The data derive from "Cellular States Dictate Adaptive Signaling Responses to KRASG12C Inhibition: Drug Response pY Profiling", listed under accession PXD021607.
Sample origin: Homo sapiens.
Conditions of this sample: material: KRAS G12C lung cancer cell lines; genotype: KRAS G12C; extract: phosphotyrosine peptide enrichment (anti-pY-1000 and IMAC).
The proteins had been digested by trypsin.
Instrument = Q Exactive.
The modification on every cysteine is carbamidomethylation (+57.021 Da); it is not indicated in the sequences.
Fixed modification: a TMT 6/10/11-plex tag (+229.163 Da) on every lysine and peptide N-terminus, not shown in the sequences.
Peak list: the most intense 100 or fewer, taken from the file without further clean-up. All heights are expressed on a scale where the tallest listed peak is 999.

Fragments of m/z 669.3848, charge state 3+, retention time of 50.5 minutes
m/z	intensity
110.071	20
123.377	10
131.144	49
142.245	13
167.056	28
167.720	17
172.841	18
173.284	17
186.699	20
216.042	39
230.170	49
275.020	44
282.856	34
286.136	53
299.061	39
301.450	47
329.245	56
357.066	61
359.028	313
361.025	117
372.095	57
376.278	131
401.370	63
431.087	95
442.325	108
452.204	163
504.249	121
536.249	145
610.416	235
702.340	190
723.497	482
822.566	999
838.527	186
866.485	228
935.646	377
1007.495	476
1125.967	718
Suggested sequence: VLPALVIPAHY(ph)M(ox)K
Match confidence: 98%
Also possible: none close
Formula: C86[13C]8H155N18[15N]2O23PS; Theoretical neutral mass: 2005.1241 Da; Intensity explained: 62%; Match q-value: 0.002; Order taken from the database: V1-L2, P3-A4, P8-A9, H10-M12
Marked peaks:
110.071  H immonium
131.144  reporter
216.042  Y(ph) immonium
230.170  cleaved tag
376.278  y1
442.325  b2
452.204  y4²⁺
504.249  y6-CH4SO²⁺
536.249  y6²⁺
610.416  b4
702.340  y3-CH4SO
723.497  b5
822.566  b6
935.646  b7
1007.495  y6-CH4SO